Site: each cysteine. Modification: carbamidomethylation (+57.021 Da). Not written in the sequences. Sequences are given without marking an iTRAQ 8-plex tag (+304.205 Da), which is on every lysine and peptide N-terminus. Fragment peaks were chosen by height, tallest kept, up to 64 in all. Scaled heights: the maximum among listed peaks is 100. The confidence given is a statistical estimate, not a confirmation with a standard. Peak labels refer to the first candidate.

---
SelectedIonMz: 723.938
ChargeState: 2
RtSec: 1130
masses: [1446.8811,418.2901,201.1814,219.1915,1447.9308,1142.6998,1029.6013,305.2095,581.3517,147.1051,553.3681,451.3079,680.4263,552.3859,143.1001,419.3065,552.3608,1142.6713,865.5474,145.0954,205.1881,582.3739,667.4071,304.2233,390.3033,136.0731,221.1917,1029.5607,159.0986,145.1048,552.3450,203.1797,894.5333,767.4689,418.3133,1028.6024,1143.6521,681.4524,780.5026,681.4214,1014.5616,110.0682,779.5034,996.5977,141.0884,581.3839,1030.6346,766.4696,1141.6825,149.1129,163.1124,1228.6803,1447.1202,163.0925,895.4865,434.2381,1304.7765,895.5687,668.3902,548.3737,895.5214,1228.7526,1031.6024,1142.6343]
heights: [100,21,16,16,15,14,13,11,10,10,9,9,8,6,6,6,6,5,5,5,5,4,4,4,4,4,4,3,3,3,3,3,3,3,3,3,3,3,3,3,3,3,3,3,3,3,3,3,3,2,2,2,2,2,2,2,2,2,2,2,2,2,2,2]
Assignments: 552.3608 (y2 +TK); 779.5034 (y4 +NI); 1029.6013 (y6 +YS); 418.2901 (b1 +I); 581.3517 (b2 +Y); 668.3902 (b3 +S); 895.5214 (b5 +NI); 390.3033 (a1); 553.3681 (a2); 1446.8811 (precursor); 136.0731 (imm(Y)); 305.2095 (tag ion)
Plausible peptides:
- IYSNITK (moderate, 75%)

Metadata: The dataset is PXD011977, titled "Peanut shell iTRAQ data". Taxon: Arachis hypogaea. Recorded for this sample: run type: fraction series; material: shell; extract: high-pH reversed-phase peptide fraction; itraq channels: mixed treatment conditions. Protein cleavage by trypsin. The instrument was TripleTOF 5600.